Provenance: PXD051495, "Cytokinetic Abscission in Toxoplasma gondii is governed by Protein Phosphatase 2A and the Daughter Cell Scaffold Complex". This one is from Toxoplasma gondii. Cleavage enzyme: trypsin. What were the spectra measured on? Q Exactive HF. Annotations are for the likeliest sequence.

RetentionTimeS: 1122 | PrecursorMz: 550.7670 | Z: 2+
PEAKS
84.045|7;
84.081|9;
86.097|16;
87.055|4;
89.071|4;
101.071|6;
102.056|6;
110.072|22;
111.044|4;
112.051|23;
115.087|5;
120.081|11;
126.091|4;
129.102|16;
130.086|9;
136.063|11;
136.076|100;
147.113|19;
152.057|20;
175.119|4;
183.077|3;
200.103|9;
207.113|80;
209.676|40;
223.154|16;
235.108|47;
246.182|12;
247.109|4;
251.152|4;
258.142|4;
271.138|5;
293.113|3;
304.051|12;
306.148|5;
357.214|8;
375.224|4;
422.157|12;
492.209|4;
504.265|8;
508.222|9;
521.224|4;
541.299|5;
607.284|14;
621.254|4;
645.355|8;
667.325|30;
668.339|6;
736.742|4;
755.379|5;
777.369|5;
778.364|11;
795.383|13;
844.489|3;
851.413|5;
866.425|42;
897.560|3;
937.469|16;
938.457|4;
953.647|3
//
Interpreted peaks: 147.113 -> y1, 246.182 -> y2, 375.224 -> y3, 504.265 -> y4, 667.325 -> y5, 795.383 -> y6, 866.425 -> y7, 937.469 -> y8, 235.108 -> b2, 306.148 -> b3, 129.102 -> y1-H2O, 130.086 -> y1-NH3, 357.214 -> y3-H2O, 777.369 -> y6-H2O, 778.364 -> y6-NH3, 207.113 -> a2, 200.103 -> internal AQ, 271.138 -> internal AAQ, 293.113 -> internal YE, 422.157 -> internal YEE, 492.209 -> internal AQYE, 521.224 -> internal YEEV, 84.045 -> Imm-E-H2O, 84.081 -> Imm-K-NH3, 101.071 -> Imm-Q, 102.056 -> Imm-E, 136.076 -> Imm-Y
Likeliest peptide: YAAQYEEVK
Estimated probability: 0.99
Modified residues: none; Matched intensity: 63%; From protein: Glutamate/leucine/phenylalanine/valine dehydrogenase family protein (TGME49_249390, S8EVN8); Residues: 190-198; Taxon: Toxoplasma gondii; Precursor neutral mass: 1099.519 Da